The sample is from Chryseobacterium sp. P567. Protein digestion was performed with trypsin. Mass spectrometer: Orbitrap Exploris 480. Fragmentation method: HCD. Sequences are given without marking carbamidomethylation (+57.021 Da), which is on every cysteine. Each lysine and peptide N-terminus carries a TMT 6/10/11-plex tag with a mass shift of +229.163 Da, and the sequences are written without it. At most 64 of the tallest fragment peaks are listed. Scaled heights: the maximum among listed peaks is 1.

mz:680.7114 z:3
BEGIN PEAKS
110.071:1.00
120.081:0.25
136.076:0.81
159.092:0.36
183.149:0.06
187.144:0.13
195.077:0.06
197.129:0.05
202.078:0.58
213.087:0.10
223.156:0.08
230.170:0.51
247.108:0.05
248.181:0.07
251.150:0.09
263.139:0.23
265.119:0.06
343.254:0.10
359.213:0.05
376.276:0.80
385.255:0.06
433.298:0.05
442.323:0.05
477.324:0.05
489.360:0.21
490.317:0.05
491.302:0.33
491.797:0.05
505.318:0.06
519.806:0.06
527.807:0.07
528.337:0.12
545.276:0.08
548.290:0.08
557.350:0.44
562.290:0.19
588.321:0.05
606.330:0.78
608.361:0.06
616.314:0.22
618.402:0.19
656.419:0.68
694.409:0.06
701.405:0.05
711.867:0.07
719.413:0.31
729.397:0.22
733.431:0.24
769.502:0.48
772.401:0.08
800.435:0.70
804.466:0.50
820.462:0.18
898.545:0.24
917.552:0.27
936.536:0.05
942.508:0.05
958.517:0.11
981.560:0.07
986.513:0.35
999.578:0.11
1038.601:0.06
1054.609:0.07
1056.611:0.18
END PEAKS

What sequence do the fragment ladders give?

The precursor ion (m/z 680.7114, charge 3+) has a neutral mass of 2039.112 Da.

The y series is read from the C-terminus and starts from water plus a proton (19.018):
y1 376.276: +357.258 = K(+229.16)
y2 489.360: +113.084 = L/I
y3 618.402: +129.042 = E
y4 733.431: +115.029 = D
y5 804.466: +71.035 = A
y6 917.552: +113.086 = L/I
y7 1054.609: +137.057 = H
Step from the final y ion to the whole peptide (MH+): 985.51 = an unread stretch

b ions, from the N-terminus, starting at a proton (1.007):
b1 359.213: +358.206 = E with the terminal +229.16
b? 545.276: +186.063 = possibly W, or A + D, or E + G
b? 616.314: +71.038 = A
b? 729.397: +113.083 = L/I
b? 800.435: +71.038 = A
b? 986.513: +186.078 = W

The steps fix E[gap 186.063]ALAWHLADELK, where a mass stands for residues that they leave open. Mass does not tell L from I, so L stands for either.

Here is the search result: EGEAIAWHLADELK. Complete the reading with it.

Gap 186.063 -> GE (186.064)
The whole peptide comes to 2039.109 Da, against 2039.112 measured.

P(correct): 99%
Annotated peaks: 110.071 = imm H, 376.276 = y1, 800.435 = b6, 230.170 = whole tag, 804.466 = y5, 159.092 = imm W, 986.513 = b7, 917.552 = y6, 733.431 = y4, 729.397 = b5, 616.314 = b4, 489.360 = y2, 562.290 = b8++, 618.402 = y3, 958.517 = a7, 251.150 = internal HL, 545.276 = b3, 223.156 = internal HL-CO, 1054.609 = y7, 711.867 = b11++, 527.807 = y7++, 359.213 = b1, 701.405 = a5, 588.321 = a4